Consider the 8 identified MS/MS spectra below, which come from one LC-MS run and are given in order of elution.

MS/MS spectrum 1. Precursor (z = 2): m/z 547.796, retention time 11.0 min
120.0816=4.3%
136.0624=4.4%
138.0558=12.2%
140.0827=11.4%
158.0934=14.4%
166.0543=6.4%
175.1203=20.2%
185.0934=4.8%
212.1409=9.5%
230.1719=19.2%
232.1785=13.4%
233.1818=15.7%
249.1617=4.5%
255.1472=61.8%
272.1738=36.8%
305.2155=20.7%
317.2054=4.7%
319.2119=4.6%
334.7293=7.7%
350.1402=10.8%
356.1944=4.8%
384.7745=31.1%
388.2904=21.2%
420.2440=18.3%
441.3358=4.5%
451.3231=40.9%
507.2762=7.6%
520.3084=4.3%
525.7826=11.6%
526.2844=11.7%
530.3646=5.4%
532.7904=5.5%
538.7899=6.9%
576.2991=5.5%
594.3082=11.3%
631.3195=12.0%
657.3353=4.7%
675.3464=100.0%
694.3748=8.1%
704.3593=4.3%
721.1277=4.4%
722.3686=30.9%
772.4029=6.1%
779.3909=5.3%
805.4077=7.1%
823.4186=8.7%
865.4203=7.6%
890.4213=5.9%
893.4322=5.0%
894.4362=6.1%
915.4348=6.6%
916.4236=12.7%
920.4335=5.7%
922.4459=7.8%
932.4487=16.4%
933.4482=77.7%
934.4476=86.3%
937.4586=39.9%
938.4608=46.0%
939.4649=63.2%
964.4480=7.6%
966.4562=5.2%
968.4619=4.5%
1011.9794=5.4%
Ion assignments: 158.0934 [y1-17]; 175.1203 [y1]; 255.1472 [y2-17]; 272.1738 [y2]; 305.2155 [tag ion]; 356.1944 [y3-17]; 420.2440 [b1]; 507.2762 [b2]; 538.7899 [precursor-18^2]; 576.2991 [b3-18]; 594.3082 [b3]; 657.3353 [y6-18]; 675.3464 [y6]; 694.3748 [a4]; 704.3593 [b4-18]; 722.3686 [b4]; 805.4077 [b5-18]; 823.4186 [b5]
Interpretation: (tmtpro)-DSSQTPR
Assignment confidence: almost certain
Bonds covered: 6 of 6
Protein: La-related protein 1 (Larp1, Q6ZQ58)
Protein's organism: Mus musculus
Residues the ladder does not order: none

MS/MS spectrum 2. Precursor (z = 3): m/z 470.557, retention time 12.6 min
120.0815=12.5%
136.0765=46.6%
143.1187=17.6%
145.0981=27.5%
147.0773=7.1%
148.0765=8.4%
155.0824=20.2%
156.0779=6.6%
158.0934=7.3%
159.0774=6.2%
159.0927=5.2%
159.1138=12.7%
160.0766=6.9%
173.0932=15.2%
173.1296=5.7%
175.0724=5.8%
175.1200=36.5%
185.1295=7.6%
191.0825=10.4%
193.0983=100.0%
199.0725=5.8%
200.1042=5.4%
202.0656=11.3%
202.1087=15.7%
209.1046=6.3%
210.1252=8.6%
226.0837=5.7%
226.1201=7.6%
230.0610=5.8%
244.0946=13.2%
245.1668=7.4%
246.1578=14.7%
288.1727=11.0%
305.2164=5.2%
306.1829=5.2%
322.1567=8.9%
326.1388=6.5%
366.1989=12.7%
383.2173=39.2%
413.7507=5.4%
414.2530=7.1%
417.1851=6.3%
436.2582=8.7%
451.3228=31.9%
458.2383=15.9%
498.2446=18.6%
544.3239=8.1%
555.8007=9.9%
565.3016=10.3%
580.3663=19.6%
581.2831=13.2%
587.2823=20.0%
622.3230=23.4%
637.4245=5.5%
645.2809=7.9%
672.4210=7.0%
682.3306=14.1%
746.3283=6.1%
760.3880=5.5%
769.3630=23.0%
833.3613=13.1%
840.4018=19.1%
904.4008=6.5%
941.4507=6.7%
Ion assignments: 158.0934 [y1-17]; 175.1200 [y1]; 305.2164 [tag ion]; 436.2582 [b1]; 458.2383 [y4-64]; 565.3016 [b2]; 587.2823 [y5-64]; 622.3230 [b3]; 941.4507 [b6-18]
Interpretation: (tmtpro)-MEGHEAM(ox)ER
Assignment confidence: highly likely
Bonds covered: 4 of 8
Protein: Transcriptional repressor p66-beta (Gatad2b, Q8VHR5)
Protein's organism: Mus musculus
Residues the ladder does not order: H4-E8

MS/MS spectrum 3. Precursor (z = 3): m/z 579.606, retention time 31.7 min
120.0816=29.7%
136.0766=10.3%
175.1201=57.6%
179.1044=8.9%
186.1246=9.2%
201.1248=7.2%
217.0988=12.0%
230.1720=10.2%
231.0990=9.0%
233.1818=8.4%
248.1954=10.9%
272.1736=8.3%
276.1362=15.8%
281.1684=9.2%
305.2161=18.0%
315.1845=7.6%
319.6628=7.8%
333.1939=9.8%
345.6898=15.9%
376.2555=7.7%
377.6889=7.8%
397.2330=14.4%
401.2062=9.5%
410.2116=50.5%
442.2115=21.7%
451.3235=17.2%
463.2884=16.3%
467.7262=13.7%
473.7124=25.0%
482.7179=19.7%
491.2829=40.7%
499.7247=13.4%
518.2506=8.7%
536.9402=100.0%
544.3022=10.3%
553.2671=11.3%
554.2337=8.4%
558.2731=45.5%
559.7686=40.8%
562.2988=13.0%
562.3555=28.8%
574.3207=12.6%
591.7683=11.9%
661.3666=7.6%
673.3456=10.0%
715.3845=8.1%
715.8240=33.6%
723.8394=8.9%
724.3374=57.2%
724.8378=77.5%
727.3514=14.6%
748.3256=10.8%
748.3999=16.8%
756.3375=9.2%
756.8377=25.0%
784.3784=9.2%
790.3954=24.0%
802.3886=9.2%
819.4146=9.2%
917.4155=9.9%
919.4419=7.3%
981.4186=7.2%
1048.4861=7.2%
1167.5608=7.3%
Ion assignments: 120.0816 [immonium F]; 175.1201 [y1]; 305.2161 [tag ion]; 345.6898 [y5-64^2]; 376.2555 [b1]; 377.6889 [y5^2]; 410.2116 [y6-64^2]; 442.2115 [y6^2]; 463.2884 [a2]; 467.7262 [y7-64^2]; 491.2829 [b2]; 499.7247 [y7^2]; 558.2731 [precursor-64^3]; 574.3207 [b3-64]; 790.3954 [b5-64]; 819.4146 [y6-64]; 919.4419 [b6-64]; 981.4186 [y7-17]; 1048.4861 [b7-64]
Interpretation: (tmtpro)-ADM(ox)TDEEFM(ox)RR
Assignment confidence: almost certain
Bonds covered: 6 of 10
Protein: Protein bassoon (Bsn, O88737)
Protein's organism: Mus musculus
Residues the ladder does not order: M3-T4, E7-R10

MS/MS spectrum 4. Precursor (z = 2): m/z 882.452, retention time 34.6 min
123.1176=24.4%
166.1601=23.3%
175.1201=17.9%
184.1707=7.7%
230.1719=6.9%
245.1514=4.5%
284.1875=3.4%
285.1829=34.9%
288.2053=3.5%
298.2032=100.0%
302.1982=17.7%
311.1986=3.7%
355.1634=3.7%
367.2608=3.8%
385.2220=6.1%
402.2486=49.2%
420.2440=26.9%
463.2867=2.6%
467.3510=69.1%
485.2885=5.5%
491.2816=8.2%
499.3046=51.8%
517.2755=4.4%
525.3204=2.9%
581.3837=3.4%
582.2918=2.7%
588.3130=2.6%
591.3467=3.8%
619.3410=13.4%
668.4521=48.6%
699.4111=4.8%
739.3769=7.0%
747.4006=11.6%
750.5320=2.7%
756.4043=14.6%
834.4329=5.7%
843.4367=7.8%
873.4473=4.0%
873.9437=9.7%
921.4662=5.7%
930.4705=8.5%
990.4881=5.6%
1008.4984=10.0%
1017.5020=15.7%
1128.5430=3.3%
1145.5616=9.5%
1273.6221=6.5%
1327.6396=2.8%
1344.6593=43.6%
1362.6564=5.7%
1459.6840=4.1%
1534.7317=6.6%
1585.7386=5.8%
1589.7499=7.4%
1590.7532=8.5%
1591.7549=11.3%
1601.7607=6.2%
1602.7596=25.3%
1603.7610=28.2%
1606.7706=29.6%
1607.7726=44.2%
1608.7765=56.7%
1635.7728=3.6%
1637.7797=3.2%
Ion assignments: 175.1201 [y1]; 288.2053 [y2]; 355.1634 [internal PAAD]; 385.2220 [y3-17]; 402.2486 [y3]; 420.2440 [b1]; 463.2867 [a2]; 491.2816 [b2]; 517.2755 [y4]; 582.2918 [internal PAADNL]; 588.3130 [y5]; 591.3467 [a3]; 619.3410 [b3]; 739.3769 [y7-17]; 747.4006 [b4]; 756.4043 [y7]; 834.4329 [b5]; 843.4367 [y8]; 873.4473 [precursor-18^2]; 873.9437 [precursor-17^2]; 921.4662 [b6]; 930.4705 [y9]; 990.4881 [b7-18]; 1008.4984 [b7]; 1017.5020 [y10]; 1128.5430 [y11-17]; 1145.5616 [y11]; 1273.6221 [y12]; 1327.6396 [y13-17]; 1344.6593 [y13]; 1362.6564 [b11]; 1459.6840 [b12-17]
Interpretation: (tmtpro)-DAQQSSSPAADNLR
Assignment confidence: almost certain
Bonds covered: 12 of 13
Protein: Ubiquitin conjugation factor E4 A (Ube4a, E9Q735)
Protein's organism: Mus musculus
Residues the ladder does not order: P8-A9

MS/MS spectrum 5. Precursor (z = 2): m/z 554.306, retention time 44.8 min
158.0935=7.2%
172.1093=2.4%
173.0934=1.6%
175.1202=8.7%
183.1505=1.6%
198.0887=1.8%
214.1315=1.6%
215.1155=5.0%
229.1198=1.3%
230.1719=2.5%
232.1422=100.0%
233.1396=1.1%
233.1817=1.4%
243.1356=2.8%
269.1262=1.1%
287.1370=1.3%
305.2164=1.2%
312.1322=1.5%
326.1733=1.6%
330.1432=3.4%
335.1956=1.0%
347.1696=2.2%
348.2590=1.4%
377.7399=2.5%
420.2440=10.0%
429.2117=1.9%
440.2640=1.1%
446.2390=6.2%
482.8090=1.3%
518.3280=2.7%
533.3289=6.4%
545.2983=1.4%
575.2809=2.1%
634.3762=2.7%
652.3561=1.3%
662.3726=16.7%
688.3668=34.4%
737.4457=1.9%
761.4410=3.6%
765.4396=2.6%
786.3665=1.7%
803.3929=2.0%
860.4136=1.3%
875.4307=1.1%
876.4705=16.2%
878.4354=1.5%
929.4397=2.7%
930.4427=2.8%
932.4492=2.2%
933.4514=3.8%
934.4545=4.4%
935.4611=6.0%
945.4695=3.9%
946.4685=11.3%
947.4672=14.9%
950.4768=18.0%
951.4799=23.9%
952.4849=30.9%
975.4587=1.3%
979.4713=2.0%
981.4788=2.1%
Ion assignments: 158.0935 [y1-17]; 175.1202 [y1]; 214.1315 [y2-18]; 215.1155 [y2-17]; 229.1198 [internal EV]; 232.1422 [y2]; 243.1356 [internal LE]; 305.2164 [tag ion]; 330.1432 [y3-17]; 347.1696 [y3]; 420.2440 [b1]; 429.2117 [y4-17]; 446.2390 [y4]; 533.3289 [b2]; 545.2983 [precursor-18^2]; 575.2809 [y5]; 634.3762 [a3]; 662.3726 [b3]; 688.3668 [y6]; 761.4410 [b4]; 876.4705 [b5]
Interpretation: (tmtpro)-DLEVDGR
Assignment confidence: almost certain
Bonds covered: 6 of 6
Protein: Ras-related protein Rab-9B (Rab9b, Q8BHH2)
Protein's organism: Mus musculus
Residues the ladder does not order: none

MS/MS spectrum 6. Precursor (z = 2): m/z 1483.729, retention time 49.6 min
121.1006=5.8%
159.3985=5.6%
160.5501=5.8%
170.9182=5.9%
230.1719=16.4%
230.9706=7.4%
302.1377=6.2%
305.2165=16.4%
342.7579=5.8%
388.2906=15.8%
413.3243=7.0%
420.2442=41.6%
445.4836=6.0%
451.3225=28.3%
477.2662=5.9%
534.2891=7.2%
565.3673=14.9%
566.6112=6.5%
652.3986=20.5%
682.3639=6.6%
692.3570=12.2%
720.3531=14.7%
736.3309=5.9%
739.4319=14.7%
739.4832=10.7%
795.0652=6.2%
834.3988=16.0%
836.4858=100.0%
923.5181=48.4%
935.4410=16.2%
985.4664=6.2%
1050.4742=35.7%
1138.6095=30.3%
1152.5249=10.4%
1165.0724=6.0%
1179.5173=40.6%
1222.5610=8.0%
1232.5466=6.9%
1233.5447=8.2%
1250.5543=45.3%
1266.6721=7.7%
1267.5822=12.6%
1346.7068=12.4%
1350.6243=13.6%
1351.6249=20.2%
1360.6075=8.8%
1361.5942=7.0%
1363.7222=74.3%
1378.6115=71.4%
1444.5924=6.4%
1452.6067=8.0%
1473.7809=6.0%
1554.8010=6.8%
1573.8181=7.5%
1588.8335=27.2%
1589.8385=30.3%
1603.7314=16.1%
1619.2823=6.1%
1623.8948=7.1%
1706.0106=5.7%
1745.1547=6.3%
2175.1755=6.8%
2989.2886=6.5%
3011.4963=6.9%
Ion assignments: 305.2165 [tag ion]; 420.2442 [b1]; 451.3225 [y1]; 477.2662 [b2]; 534.2891 [b3]; 565.3673 [y2]; 652.3986 [y3]; 692.3570 [a5]; 720.3531 [b5]; 739.4319 [y4]; 834.3988 [b6]; 836.4858 [y5]; 923.5181 [y6]; 935.4410 [b7]; 1050.4742 [b8]; 1138.6095 [y8]; 1179.5173 [b9]; 1222.5610 [a10]; 1232.5466 [b10-18]; 1233.5447 [b10-18 iso1]; 1250.5543 [b10]; 1266.6721 [y9]; 1346.7068 [y10-17]; 1350.6243 [a11]; 1351.6249 [a11 iso1]; 1360.6075 [b11-18]; 1361.5942 [b11-17]; 1363.7222 [y10]; 1378.6115 [b11]; 1473.7809 [y11-18]; 1588.8335 [y12]; 1589.8385 [y12 iso1]; 1603.7314 [b13]
Interpretation: (tmtpro)-DGGGENTDEAQPQPQSQSPSSNK(tmtpro)
Assignment confidence: almost certain
Bonds covered: 19 of 22
Protein: Serine/threonine-protein phosphatase 2A 56 kDa regulatory subunit (Ppp2r5d, Q7TNL5)
Protein's organism: Mus musculus
Residues the ladder does not order: G4-E5, P12-Q13, S16-Q17

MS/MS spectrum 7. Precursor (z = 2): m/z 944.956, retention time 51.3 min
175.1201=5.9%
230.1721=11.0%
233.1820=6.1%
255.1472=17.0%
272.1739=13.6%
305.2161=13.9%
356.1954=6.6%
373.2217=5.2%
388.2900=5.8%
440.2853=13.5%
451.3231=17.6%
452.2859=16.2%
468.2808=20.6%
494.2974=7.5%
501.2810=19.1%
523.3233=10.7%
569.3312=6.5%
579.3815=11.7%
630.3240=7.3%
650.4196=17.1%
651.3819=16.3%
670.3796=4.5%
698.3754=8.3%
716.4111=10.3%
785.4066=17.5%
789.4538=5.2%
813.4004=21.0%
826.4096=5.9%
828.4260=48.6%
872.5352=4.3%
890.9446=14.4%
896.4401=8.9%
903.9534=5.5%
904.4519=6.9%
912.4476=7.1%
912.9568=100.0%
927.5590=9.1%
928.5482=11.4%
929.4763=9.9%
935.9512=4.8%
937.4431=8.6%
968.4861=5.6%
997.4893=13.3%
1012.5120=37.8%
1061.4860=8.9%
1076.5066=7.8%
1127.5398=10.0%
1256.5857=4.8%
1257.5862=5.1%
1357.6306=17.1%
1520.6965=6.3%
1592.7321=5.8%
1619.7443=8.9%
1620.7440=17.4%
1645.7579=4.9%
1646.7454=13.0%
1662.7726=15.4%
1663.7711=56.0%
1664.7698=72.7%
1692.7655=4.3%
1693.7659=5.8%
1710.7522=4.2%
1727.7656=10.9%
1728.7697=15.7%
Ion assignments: 175.1201 [y1]; 255.1472 [y2-17]; 272.1739 [y2]; 305.2161 [tag ion]; 356.1954 [y3-17]; 373.2217 [y3]; 440.2853 [a1]; 468.2808 [b1]; 501.2810 [y4]; 569.3312 [b2]; 630.3240 [y5]; 670.3796 [a3]; 698.3754 [b3]; 785.4066 [a4]; 813.4004 [b4]; 828.4260 [y7]; 896.4401 [b5-64]; 912.4476 [y8-17]; 912.9568 [precursor-64^2]; 929.4763 [y8]; 935.9512 [precursor-18^2]; 997.4893 [b6-64]; 1012.5120 [y9-64]; 1061.4860 [b6]; 1076.5066 [y9]; 1127.5398 [y10-64]; 1256.5857 [y11-64]; 1257.5862 [y11-64 iso1]; 1357.6306 [y12-64]
Interpretation: (tmtpro)-YTEDM(ox)TPTEQTPR
Assignment confidence: almost certain
Bonds covered: 11 of 12
Protein: Prickle-like protein 2 (Prickle2, Q80Y24)
Protein's organism: Mus musculus
Residues the ladder does not order: P7-T8

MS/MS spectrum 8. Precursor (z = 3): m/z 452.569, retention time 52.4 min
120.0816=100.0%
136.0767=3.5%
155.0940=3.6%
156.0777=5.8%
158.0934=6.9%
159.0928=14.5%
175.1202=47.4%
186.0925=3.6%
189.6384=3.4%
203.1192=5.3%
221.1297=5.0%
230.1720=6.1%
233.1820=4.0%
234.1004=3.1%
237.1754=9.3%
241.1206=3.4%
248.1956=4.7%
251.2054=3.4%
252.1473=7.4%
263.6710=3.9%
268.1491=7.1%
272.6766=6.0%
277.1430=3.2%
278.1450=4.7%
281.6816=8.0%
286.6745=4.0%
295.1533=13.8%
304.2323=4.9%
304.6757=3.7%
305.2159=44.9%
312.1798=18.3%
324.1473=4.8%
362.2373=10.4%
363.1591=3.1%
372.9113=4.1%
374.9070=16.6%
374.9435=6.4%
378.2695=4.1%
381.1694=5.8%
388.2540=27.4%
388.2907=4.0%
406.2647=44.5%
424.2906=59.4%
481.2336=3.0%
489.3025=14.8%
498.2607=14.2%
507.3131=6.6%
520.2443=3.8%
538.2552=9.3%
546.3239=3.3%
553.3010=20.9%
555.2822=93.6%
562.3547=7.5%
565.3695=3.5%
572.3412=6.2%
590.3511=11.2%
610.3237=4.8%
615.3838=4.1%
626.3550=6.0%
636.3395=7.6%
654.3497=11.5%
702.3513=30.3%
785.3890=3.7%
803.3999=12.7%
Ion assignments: 120.0816 [immonium F]; 158.0934 [y1-17]; 159.0928 [immonium W]; 175.1202 [y1]; 241.1206 [y3-17^2]; 278.1450 [y4^2]; 295.1533 [y2-17]; 305.2159 [tag ion]; 312.1798 [y2]; 324.1473 [internal WH]; 378.2695 [a1]; 381.1694 [internal GWH]; 406.2647 [b1]; 481.2336 [y3-17]; 489.3025 [b2-64]; 498.2607 [y3]; 538.2552 [y4-17]; 553.3010 [b2]; 555.2822 [y4]; 590.3511 [b3-64]; 626.3550 [a3]; 636.3395 [b3-18]; 654.3497 [b3]; 702.3513 [y5]; 785.3890 [y6-18]; 803.3999 [y6]
Interpretation: (tmtpro)-TM(ox)TFGWHR
Assignment confidence: almost certain
Bonds covered: 7 of 7
Protein: Probable proton-coupled zinc antiporter SLC30A3 (Slc30a3, P97441)
Protein's organism: Mus musculus
Residues the ladder does not order: none

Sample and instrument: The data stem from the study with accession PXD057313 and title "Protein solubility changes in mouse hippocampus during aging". Origin (species): Mus musculus. Sample details: run type: fraction series; material: hippocampus; fraction: 15. Digestion: trypsin. The instrument in this experiment was Orbitrap Exploris 480; ions were fragmented by HCD.